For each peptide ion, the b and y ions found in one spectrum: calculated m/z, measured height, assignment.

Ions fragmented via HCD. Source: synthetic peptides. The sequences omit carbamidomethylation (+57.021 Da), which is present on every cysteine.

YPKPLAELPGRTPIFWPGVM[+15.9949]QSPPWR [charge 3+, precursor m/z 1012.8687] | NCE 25
175.1190 3 y1
261.1234 31 b2
389.2183 100 b3
486.2711 4 b4
555.3038 9 y4
585.7899 30 y10 2+
599.3552 7 b5
642.3358 3 y5
662.3746 3 b12 2+
670.3923 8 b6
678.8295 9 y11 2+
767.4431 2 b14 2+
799.4349 8 b7
840.9772 7 b15 2+
857.4321 2 y14 2+
907.9560 1 y15 2+
912.5189 18 b8
917.4298 2 y7
934.0169 21 b16 2+
982.5433 3 b17 2+
1014.5173 12 y17 2+
1063.0437 18 y18 2+
1073.5197 3 y9
1119.5857 7 y19 2+
1170.5724 21 y10
1184.1069 7 y20 2+
1219.6255 7 y21 2+
1276.1676 4 y22 2+
1324.6940 52 y23 2+
1388.7415 4 y24 2+
1503.7202 2 y12
1867.0265 2 b16

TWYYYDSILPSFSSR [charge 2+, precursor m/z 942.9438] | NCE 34
175.1190 52 y1
288.1343 100 b2
349.1830 13 y3
451.1976 23 b3
680.3362 79 y6
793.4203 45 y7
906.5043 12 y8
993.5364 33 y9
1108.5634 29 y10
1271.6266 36 y11
1434.6899 14 y12
1597.7533 22 y13

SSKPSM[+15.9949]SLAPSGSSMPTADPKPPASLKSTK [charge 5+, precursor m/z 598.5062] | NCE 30
147.1128 5 y1
175.0713 5 b2
248.1605 3 y2
303.1663 6 b3
317.6469 3 b6 2+
335.1925 10 y3
361.1629 11 b7 2+
385.2362 27 y11 3+
416.2504 4 y8 2+
417.7049 8 b8 2+
453.2235 12 b9 2+
463.2875 4 y4
464.7767 100 y9 2+
513.2910 42 y15 3+
528.8242 3 y10 2+
545.2659 2 b11 2+
556.9711 4 y16 3+
577.3506 76 y11 2+
634.2865 7 b6
634.8641 6 y12 2+
663.0103 3 y20 3+
670.3826 13 y13 2+
695.3613 82 y21 3+
719.0403 10 y22 3+
720.9065 13 y14 2+
769.4329 94 y15 2+
831.4935 11 y8
834.4026 17 b8
834.9531 8 y16 2+
878.4691 12 y17 2+
905.4397 33 b9
921.9851 5 y18 2+
928.5462 56 y9
950.4958 10 y19 2+
994.0119 16 y20 2+
1153.6940 15 y11

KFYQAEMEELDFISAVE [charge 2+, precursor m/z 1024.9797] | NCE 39
148.0604 80 y1
247.1288 100 y2
276.1707 15 b2
439.2340 16 b3
514.2313 8 b8 2+
567.2925 24 b4
578.7526 12 b9 2+
638.3297 34 b5
767.3723 84 b6
898.4128 69 b7
1027.4553 73 b8
1156.4979 97 b9
1269.5820 14 b10
1384.6089 61 b11

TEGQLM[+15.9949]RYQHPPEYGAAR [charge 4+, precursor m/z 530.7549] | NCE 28
175.1190 3 y1
231.0975 17 b2
246.1561 1 y2
288.1190 1 b3
317.1932 1 y3
374.2146 3 y4
382.1903 5 y7 2+
430.7167 53 y8 2+
482.2408 2 y12 3+
499.2462 2 y9 2+
537.2780 3 y5
568.9473 4 y14 3+
611.6335 3 y15 3+
630.6407 100 y16 3+
666.3206 3 y6
673.6549 24 y17 3+
763.3734 10 y7
796.3754 1 y13 2+
832.3982 2 b7
860.4261 9 y8
1123.5200 1 b9

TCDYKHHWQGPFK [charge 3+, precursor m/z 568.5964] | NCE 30
147.1128 37 y1
262.0856 27 b2
294.1812 3 y2
377.1125 18 b3
391.2340 3 y3
448.2554 24 y4
450.2298 39 y7 2+
518.7592 28 y8 2+
564.7376 4 b8 2+
576.3140 14 y5
582.8067 11 y9 2+
628.7669 3 b9 2+
657.2776 15 b10 2+
664.3384 37 y10 2+
705.8040 3 b11 2+
721.8518 100 y11 2+
762.3933 39 y6
779.3383 21 b12 2+
801.8672 61 y12 2+
899.4523 24 y7
1036.5111 13 y8

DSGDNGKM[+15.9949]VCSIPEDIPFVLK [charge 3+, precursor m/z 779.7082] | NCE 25
147.1128 3 y1
203.0663 3 b2
260.1969 3 y2
359.2653 1 y3
375.1147 3 b4
411.1584 3 b8 2+
460.6925 7 b9 2+
489.1576 2 b5
506.3337 1 y4
529.3000 100 y9 2+
540.7079 10 b10 2+
546.1790 1 b6
584.2239 13 b11 2+
585.8421 2 y10 2+
603.3865 15 y5
640.7659 3 b12 2+
716.4705 4 y6
821.3094 3 b8
831.4974 7 y7
920.3778 7 b9
924.9835 1 y16 2+
960.5400 5 y8
982.0050 1 y17 2+
1057.5928 92 y9
1080.4084 2 b10
1167.4406 8 b11
1170.6769 1 y10
1257.7089 2 y11
1280.5245 12 b12

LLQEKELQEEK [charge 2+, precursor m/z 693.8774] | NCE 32
147.1128 41 y1
227.1754 49 b2
276.1554 51 y2
355.2340 33 b3
405.1980 25 y3
452.2427 3 y7 2+
484.2766 19 b4
491.7820 3 b8 2+
533.2566 23 y4
556.3033 2 b9 2+
580.7933 53 y9 2+
612.3715 5 b5
637.3353 100 y10 2+
646.3406 40 y5
741.4141 19 b6
775.3832 60 y6
854.4982 17 b7
903.4782 69 y7
982.5568 11 b8
1032.5208 85 y8
1111.5994 14 b9
1160.5793 67 y9
1240.6420 9 b10
1273.6635 7 y10

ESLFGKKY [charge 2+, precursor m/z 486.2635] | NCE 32
182.0812 34 y1
217.0819 32 b2
310.1761 69 y2
321.6841 28 y5 2+
330.1660 9 b3
378.2262 21 y6 2+
395.7265 12 b7 2+
421.7422 21 y7 2+
438.2711 16 y3
495.2926 82 y4
642.3610 100 y5
662.3508 2 b6
755.4450 24 y6
790.4457 22 b7
842.4771 14 y7